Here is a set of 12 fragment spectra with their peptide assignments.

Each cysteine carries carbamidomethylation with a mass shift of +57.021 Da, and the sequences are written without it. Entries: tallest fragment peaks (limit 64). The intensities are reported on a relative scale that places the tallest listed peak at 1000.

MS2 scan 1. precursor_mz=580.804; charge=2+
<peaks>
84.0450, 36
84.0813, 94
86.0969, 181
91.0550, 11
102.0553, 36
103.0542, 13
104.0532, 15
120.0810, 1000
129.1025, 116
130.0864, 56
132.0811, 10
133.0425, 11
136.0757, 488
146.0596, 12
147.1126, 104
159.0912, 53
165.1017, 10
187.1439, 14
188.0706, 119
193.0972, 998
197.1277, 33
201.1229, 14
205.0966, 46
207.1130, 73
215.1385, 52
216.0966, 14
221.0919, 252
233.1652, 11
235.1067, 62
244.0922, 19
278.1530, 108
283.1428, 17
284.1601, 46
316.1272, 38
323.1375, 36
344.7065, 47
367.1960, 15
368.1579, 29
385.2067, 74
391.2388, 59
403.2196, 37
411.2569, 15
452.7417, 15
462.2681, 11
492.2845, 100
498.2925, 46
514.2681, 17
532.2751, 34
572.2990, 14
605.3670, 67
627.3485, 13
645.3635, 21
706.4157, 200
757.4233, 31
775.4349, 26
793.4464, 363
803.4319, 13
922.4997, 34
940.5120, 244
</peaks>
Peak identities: 147.11 -> y1 +K, 278.15 -> y2 +M, 391.24 -> y3 +I, 492.28 -> y4 +T, 605.37 -> y5 +L, 706.42 -> y6 +T, 793.45 -> y7 +S, 940.51 -> y8 +F, 221.09 -> b2 +GY, 368.16 -> b3 +F, 129.10 -> y1-H2O, 130.09 -> y1-NH3, 344.71 -> y6-H2O 2+, 775.43 -> y7-H2O, 922.50 -> y8-H2O, 193.10 -> a2, 187.14 -> int(TL-CO), 197.13 -> int(TL-H2O), 207.11 -> int(FS-CO), 215.14 -> int(TL), 235.11 -> int(FS), 403.22 -> int(STLT), 84.08 -> imm. K-NH3, 86.10 -> imm. L/I, 104.05 -> imm. M, 120.08 -> imm. F, 136.08 -> imm. Y
Interpretation: GYFSTLTIMK (0.99)
Calculated mass: 1159.5947 Da
Protein: Gelsolin-like domain-containing protein (NEMVEDRAFT_v1g98476, A7RZ88)
Residues: 140-149

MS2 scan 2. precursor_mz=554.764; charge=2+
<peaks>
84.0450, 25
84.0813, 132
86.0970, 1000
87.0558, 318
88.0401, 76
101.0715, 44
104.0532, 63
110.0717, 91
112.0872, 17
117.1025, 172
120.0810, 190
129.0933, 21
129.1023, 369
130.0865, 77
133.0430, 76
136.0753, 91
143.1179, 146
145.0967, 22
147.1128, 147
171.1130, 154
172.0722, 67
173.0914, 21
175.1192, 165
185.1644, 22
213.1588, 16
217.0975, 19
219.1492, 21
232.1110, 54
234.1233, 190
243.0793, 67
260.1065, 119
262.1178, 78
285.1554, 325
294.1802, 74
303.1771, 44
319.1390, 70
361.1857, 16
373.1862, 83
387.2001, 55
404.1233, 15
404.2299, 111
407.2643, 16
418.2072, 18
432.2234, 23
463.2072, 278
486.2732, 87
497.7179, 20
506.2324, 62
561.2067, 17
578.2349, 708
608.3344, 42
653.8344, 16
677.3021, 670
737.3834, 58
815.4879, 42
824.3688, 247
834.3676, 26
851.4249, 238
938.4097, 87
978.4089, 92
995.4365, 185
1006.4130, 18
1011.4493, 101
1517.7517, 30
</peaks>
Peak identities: 175.12 -> y1 +R, 303.18 -> y2 +Q, 463.21 -> y3 +C, 578.23 -> y4 +D, 677.30 -> y5 +V, 824.37 -> y6 +F, 938.41 -> y7 +N, 995.44 -> y8 +G, 171.11 -> b2 +LG, 285.16 -> b3 +N, 432.22 -> b4 +F, 561.21 -> y4-NH3, 978.41 -> y8-NH3, 143.12 -> a2, 404.23 -> a4, 172.07 -> int(GN), 234.12 -> int(NF-CO), 262.12 -> int(NF), 319.14 -> int(GNF), 361.19 -> int(NFV), 404.12 -> int(DCQ), 418.21 -> int(GNFV), 84.05 -> imm. Q-NH3, 86.10 -> imm. L/I, 87.06 -> imm. N, 88.04 -> imm. D, 101.07 -> imm. Q, 112.09 -> imm. R-NH3, 120.08 -> imm. F, 133.04 -> imm. C(cam)
Interpretation: LGNFVDCQR (0.99)
Calculated mass: 1107.5131 Da
Protein: Spermatogenesis-associated protein 20-like TRX domain-containing protein (NEMVEDRAFT_v1g171824, A7SLB5)
Residues: 606-614

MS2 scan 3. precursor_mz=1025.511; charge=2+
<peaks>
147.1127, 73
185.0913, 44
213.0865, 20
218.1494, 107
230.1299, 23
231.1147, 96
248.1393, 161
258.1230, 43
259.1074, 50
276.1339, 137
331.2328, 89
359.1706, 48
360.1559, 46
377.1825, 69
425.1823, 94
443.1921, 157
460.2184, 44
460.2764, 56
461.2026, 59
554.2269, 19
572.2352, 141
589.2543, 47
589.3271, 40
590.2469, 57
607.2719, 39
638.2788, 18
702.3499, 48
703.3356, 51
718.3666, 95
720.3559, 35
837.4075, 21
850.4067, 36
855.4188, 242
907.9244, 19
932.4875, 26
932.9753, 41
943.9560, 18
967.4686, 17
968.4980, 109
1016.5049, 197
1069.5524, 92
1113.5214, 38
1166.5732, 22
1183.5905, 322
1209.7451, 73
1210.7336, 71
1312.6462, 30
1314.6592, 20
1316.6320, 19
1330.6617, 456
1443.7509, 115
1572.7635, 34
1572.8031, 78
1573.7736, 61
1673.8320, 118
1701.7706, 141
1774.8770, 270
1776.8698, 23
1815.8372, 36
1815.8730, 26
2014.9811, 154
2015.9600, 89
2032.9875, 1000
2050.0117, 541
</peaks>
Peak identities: 147.11 -> y1 +K, 218.15 -> y2 +A, 331.23 -> y3 +L, 460.28 -> y4 +E, 589.33 -> y5 +E, 718.37 -> y6 +E, 855.42 -> y7 +H, 968.50 -> y8 +L, 1069.55 -> y9 +T, 1183.59 -> y10 +N, 1330.66 -> y11 +F, 1443.75 -> y12 +L, 1572.80 -> y13 +E, 1673.83 -> y14 +T, 1774.88 -> y15 +T, 276.13 -> b2 +QF, 377.18 -> b3 +T, 607.27 -> b5 +TE, 720.36 -> b6 +L, 1166.57 -> y10-NH3, 1312.65 -> y11-H2O, 258.12 -> b2-H2O, 259.11 -> b2-NH3, 359.17 -> b3-H2O, 360.16 -> b3-NH3, 460.22 -> b4-H2O, 461.20 -> b4-NH3, 589.25 -> b5-H2O, 590.25 -> b5-NH3, 702.35 -> b6-H2O, 703.34 -> b6-NH3, 850.41 -> b7-NH3, 1314.66 -> b11-H2O, 1701.77 -> b14-H2O, 1815.84 -> b15-NH3, 907.92 -> b15-H2O 2+, 943.96 -> b16-NH3 2+, 248.14 -> a2, 1016.50 -> prec-H2O 2+, 2050.01 -> prec
Interpretation: QFTTELFNTLHEEELAK (0.99)
Calculated mass: 2049.0055 Da
Protein: Malate synthase (NEMVEDRAFT_v1g160432, A7RM90)
Residues: 470-486

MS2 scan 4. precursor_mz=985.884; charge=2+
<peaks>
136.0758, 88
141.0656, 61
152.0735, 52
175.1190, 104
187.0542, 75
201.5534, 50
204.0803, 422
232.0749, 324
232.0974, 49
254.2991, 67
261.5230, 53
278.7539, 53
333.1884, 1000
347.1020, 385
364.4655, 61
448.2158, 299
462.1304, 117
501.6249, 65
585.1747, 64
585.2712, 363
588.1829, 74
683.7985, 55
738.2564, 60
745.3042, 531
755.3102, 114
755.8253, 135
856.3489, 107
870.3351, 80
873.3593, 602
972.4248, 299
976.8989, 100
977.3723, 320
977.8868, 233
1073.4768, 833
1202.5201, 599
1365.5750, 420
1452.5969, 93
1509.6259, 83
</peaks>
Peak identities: 175.12 -> y1 +R, 333.19 -> y3 +GT, 448.22 -> y4 +D, 585.27 -> y5 +H, 745.30 -> y6 +C, 873.36 -> y7 +Q, 972.42 -> y8 +V, 1073.48 -> y9 +T, 1202.52 -> y10 +E, 1365.58 -> y11 +Y, 1452.60 -> y12 +S, 1509.63 -> y13 +G, 755.31 -> y13 2+, 870.34 -> y15 2+ +DD, 232.07 -> b2 +CA, 347.10 -> b3 +D, 462.13 -> b4 +D, 856.35 -> y7-NH3, 588.18 -> b6-H2O, 204.08 -> a2, 977.37 -> prec-NH3 2+, 136.08 -> imm. Y
Interpretation: CADDGSYETVQCHDGTR (0.99)
Calculated mass: 1969.7531 Da

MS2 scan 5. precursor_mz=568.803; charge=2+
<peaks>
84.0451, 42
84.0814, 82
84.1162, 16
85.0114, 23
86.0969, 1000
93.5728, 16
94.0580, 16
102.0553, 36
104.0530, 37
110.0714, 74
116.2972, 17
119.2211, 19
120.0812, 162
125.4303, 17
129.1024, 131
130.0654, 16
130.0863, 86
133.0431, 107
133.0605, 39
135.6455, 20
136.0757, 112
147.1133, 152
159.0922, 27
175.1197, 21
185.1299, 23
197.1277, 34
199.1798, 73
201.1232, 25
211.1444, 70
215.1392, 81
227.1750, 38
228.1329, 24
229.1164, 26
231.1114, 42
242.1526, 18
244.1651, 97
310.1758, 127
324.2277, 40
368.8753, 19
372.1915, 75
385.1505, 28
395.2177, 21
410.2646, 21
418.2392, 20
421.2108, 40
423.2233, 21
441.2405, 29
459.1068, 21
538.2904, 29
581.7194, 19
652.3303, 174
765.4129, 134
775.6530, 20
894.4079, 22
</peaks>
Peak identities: 147.11 -> y1 +K, 310.18 -> y2 +Y, 538.29 -> y4 +VE, 652.33 -> y5 +N, 765.41 -> y6 +L, 372.19 -> b3 +[Gln->pyro-Glu]-QFL, 129.10 -> y1-H2O, 130.09 -> y1-NH3, 421.21 -> y3-H2O, 84.05 -> a1, 231.11 -> a2, 199.18 -> int(LL-CO), 201.12 -> int(VE-CO), 227.18 -> int(LL), 228.13 -> int(LN), 229.12 -> int(VE), 84.08 -> imm. K-NH3, 86.10 -> imm. L/I, 102.06 -> imm. E, 120.08 -> imm. F, 136.08 -> imm. Y
Interpretation: [Gln->pyro-Glu]-QFLLNVEYK (0.98)
Calculated mass: 1135.5914 Da
Protein: Staphylococcal nuclease domain-containing protein 1 (NEMVEDRAFT_v1g183195, A7RXU0)
Residues: 813-821

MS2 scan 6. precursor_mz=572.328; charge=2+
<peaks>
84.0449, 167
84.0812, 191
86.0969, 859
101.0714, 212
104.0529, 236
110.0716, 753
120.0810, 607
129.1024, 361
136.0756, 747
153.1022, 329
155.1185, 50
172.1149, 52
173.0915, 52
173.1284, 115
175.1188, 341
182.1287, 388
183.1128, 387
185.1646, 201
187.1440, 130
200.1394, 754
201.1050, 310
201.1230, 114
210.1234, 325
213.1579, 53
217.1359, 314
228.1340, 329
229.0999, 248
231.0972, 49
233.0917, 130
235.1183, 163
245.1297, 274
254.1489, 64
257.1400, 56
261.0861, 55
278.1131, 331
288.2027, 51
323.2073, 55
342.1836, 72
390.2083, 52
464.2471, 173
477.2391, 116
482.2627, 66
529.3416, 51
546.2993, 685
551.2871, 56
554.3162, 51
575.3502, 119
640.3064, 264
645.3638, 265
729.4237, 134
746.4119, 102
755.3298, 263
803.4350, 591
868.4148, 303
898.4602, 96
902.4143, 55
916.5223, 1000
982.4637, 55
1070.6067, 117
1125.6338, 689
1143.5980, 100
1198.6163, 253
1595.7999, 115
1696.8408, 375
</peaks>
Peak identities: 175.12 -> y1 +R, 390.21 -> y3 +QS, 546.30 -> y5 +GV, 645.36 -> y6 +V, 746.41 -> y7 +T, 803.44 -> y8 +G, 916.52 -> y9 +L, 228.13 -> b2 +QV, 210.12 -> b2-H2O, 323.21 -> b3-H2O, 482.26 -> b5-NH3, 101.07 -> a1, 200.14 -> a2, 84.04 -> imm. Q-NH3, 86.10 -> imm. L/I
Interpretation: QVLGTVGVQSR (0.99)
Calculated mass: 1142.6408 Da
Protein: Uncharacterized protein (NEMVEDRAFT_v1g104066, A7S4A6)
Residues: 208-218

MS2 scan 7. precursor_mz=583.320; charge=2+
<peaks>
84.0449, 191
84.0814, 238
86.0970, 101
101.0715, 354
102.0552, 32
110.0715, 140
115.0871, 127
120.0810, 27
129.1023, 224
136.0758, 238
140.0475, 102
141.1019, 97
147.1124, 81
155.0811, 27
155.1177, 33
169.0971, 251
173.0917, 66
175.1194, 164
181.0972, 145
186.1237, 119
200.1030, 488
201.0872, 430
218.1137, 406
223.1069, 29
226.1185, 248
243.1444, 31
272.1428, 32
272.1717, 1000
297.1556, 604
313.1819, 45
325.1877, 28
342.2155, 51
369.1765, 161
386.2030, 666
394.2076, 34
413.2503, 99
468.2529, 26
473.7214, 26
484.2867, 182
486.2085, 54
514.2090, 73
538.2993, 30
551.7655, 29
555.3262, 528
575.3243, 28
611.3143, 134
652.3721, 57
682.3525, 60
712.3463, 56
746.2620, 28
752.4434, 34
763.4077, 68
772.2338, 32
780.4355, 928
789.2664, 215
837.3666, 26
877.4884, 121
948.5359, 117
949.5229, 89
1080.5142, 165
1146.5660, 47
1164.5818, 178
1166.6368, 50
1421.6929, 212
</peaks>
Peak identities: 218.11 -> y2 +QA, 386.20 -> y4 +PA, 611.31 -> y6 +PQ, 682.35 -> y7 +A, 243.14 -> b2 +KN, 342.22 -> b3 +V, 413.25 -> b4 +A, 484.29 -> b5 +A, 555.33 -> b6 +A, 652.37 -> b7 +P, 780.44 -> b8 +Q, 877.49 -> b9 +P, 948.54 -> b10 +A, 200.10 -> y2-H2O, 201.09 -> y2-NH3, 369.18 -> y4-NH3, 226.12 -> b2-NH3, 325.19 -> b3-NH3, 538.30 -> b6-NH3, 763.41 -> b8-NH3, 752.44 -> a8, 141.10 -> int(AP-CO), 169.10 -> int(AP), 297.16 -> int(APQ), 394.21 -> int(APQP), 84.04 -> imm. Q-NH3, 84.08 -> imm. K-NH3, 101.07 -> imm. Q
Interpretation: KNVAAAPQPAQA (0.99)
Calculated mass: 1164.6251 Da
Protein: Ribosomal protein L37 (NEMVEDRAFT_v1g244518, A7SDI8)
Residues: 89-100

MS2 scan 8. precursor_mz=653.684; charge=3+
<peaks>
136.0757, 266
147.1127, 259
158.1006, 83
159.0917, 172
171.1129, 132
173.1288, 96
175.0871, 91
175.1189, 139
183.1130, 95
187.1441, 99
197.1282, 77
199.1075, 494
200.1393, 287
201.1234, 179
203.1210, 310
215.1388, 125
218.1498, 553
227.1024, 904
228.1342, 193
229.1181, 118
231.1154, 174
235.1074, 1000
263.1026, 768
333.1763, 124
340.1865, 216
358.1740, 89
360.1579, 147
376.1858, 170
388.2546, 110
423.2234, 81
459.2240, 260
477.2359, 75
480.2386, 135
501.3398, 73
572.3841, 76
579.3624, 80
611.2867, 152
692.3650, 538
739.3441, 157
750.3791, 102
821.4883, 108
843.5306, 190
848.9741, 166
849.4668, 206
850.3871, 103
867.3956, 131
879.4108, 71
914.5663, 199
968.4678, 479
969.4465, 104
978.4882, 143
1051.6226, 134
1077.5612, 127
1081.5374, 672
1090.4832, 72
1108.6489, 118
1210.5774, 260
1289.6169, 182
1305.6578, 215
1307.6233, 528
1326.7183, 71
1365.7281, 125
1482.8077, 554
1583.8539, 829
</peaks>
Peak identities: 147.11 -> y1 +K, 218.15 -> y2 +A, 388.25 -> y4 +GI, 501.34 -> y5 +L, 843.53 -> y9, 914.57 -> y10 +A, 1051.62 -> y11 +H, 1108.65 -> y12 +G, 1326.72 -> y14 +SM, 1482.81 -> y16 +VG, 1583.85 -> y17 +T, 848.97 -> y18 2+ +L, 263.10 -> b2 +DF, 376.19 -> b3 +L, 477.24 -> b4 +T, 200.14 -> y2-H2O, 201.12 -> y2-NH3, 1365.73 -> y15-H2O, 358.17 -> b3-H2O, 459.22 -> b4-H2O, 235.11 -> a2, 171.11 -> int(LG), 187.14 -> int(LT-CO), 197.13 -> int(LT-H2O), 215.14 -> int(LT)
Interpretation: DFLTVGSMGHASAIALGIAK (0.99)
Calculated mass: 1958.0295 Da
Protein: 2-hydroxyacyl-CoA lyase 2 (NEMVEDRAFT_v1g168076, A7S9N4)
Residues: 299-318

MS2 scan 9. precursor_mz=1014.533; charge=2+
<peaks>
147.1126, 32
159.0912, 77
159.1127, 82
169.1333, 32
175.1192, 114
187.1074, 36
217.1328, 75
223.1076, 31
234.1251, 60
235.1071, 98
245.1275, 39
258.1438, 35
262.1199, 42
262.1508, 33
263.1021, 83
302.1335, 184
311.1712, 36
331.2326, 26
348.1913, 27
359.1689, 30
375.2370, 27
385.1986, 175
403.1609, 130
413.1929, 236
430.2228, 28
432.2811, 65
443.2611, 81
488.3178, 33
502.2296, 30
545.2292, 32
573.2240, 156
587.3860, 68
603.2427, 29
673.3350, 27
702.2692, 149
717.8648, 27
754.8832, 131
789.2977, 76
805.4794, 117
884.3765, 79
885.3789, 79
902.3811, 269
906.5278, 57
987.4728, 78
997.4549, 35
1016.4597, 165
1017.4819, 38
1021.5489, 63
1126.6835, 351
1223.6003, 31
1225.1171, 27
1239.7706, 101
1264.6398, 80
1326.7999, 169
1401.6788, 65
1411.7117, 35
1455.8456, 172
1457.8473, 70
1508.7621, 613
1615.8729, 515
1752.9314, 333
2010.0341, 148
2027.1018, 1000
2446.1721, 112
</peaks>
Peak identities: 175.12 -> y1 +R, 262.15 -> y2 +S, 375.24 -> y3 +L, 488.32 -> y4 +L, 587.39 -> y5 +V, 1126.68 -> y10, 1239.77 -> y11 +L, 1326.80 -> y12 +S, 1455.85 -> y13 +E, 1615.87 -> y14 +C, 1752.93 -> y15 +H, 413.19 -> b4, 573.22 -> b5 +C, 702.27 -> b6 +E, 789.30 -> b7 +S, 902.38 -> b8 +L, 245.13 -> y2-NH3, 884.38 -> b8-H2O, 997.45 -> b9-H2O, 385.20 -> a4, 545.23 -> a5, 885.38 -> b8-H2O isotope
Interpretation: FGAHCESLLPSIEVLLSR (0.99)
Calculated mass: 2027.0510 Da
Protein: Coatomer subunit gamma (NEMVEDRAFT_v1g186367, A7S6Q5)
Residues: 498-515

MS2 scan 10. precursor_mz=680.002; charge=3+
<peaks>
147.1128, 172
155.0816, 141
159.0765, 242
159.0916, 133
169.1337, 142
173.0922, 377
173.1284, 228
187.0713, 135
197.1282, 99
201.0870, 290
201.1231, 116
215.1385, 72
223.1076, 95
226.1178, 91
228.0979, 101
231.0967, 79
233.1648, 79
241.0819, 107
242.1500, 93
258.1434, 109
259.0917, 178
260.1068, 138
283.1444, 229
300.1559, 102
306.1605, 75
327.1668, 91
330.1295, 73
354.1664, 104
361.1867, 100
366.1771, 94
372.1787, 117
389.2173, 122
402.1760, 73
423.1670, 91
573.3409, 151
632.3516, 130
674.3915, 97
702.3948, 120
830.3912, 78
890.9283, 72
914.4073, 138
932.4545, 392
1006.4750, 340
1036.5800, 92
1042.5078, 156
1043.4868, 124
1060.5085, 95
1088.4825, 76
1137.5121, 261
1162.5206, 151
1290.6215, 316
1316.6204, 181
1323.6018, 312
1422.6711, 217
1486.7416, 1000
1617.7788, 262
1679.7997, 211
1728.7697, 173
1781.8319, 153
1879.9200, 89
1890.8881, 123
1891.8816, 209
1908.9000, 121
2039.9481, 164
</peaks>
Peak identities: 147.11 -> y1 +K, 702.39 -> y6, 1006.48 -> y9 +GSC, 1137.51 -> y10 +M, 1323.60 -> y11 +W, 1422.67 -> y12 +V, 1679.80 -> y15 +SGI, 1879.92 -> y17 +SL, 159.08 -> b2 +SA, 1891.88 -> b18, 228.10 -> b3-H2O, 258.14 -> int(LSG), 159.09 -> imm. W
Interpretation: SASLSGIVWMGSCPSGWKK (0.90)
Calculated mass: 2036.9812 Da

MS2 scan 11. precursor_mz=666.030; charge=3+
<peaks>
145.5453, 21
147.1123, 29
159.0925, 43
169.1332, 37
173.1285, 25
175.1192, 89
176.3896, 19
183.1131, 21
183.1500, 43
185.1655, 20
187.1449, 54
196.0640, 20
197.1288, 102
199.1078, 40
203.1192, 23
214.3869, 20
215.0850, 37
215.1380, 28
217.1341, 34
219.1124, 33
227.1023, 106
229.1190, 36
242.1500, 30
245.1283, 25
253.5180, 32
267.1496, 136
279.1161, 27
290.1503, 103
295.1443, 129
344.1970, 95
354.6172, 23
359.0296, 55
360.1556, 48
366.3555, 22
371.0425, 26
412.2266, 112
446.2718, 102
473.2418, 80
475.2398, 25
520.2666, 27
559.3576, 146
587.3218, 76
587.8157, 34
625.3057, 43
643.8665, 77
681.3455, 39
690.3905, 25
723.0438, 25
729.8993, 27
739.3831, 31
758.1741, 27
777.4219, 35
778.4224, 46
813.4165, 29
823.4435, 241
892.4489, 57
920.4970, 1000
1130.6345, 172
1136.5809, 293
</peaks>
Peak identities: 175.12 -> y1 +R, 823.44 -> y6, 412.23 -> y6 2+, 920.50 -> y7 +P, 1130.63 -> y9 +PL, 295.14 -> b2 +FF, 267.15 -> a2, 169.13 -> int(VP-CO), 197.13 -> int(VP), 199.11 -> int(EP-CO), 227.10 -> int(EP), 344.20 -> int(FVP), 473.24 -> int(PVFE)
Interpretation: FFVPVFEPLPPQYFIR (0.90)
Calculated mass: 1995.0658 Da
Protein: U5 small nuclear ribonucleoprotein 200 kDa helicase (NEMVEDRAFT_v1g158557, A7RH22)
Residues: 1254-1269

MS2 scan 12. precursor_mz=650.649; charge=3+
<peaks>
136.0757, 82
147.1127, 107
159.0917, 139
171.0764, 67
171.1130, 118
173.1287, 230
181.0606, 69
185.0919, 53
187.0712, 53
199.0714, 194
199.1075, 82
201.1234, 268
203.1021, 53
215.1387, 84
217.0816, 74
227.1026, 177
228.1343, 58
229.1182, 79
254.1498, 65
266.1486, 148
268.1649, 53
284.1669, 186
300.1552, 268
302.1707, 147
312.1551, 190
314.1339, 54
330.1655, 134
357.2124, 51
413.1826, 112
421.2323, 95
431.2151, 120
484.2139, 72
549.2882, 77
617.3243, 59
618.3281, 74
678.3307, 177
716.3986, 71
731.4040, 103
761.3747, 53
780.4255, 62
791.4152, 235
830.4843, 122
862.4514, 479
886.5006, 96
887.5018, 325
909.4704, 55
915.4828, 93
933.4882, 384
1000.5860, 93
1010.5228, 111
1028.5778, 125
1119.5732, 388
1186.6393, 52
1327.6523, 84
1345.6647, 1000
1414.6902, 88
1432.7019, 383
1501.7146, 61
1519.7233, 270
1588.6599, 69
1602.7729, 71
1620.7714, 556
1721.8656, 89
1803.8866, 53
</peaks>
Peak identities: 147.11 -> y1 +K, 421.23 -> y3 +HH, 549.29 -> y4 +Q, 678.33 -> y5 +E, 791.42 -> y6 +L, 862.45 -> y7 +A, 933.49 -> y8 +A, 1119.57 -> y9 +W, 1345.66 -> y11 +PE, 1432.70 -> y12 +S, 1519.72 -> y13 +S, 1620.77 -> y14 +T, 217.08 -> b2 +[Acetyl]-SS, 330.17 -> b3 +L, 431.22 -> b4 +T, 915.48 -> y8-H2O, 1327.65 -> y11-H2O, 1414.69 -> y12-H2O, 1501.71 -> y13-H2O, 1602.77 -> y14-H2O, 199.07 -> b2-H2O, 312.16 -> b3-H2O, 302.17 -> a3, 173.13 -> int(SL-CO), 185.09 -> int(SP), 199.11 -> int(PE-CO), 201.12 -> int(SL), 215.14 -> int(LT), 227.10 -> int(PE), 314.13 -> int(SPE), 413.18 -> int(PEW), 159.09 -> imm. W
Interpretation: [Acetyl]-SSLTSSPEWAALEQHHK (0.99)
Calculated mass: 1948.9279 Da
Protein: Glucose-6-phosphate isomerase (NEMVEDRAFT_v1g189712, A7SGU1)
Residues: 2-18

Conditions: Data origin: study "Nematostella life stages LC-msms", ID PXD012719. Sample species: Nematostella vectensis. Proteolysis: trypsin. Tandem mass spectra were obtained on Q Exactive. Peaks come from MaxQuant's processed lists, in which most multiply charged fragments are given as 1+.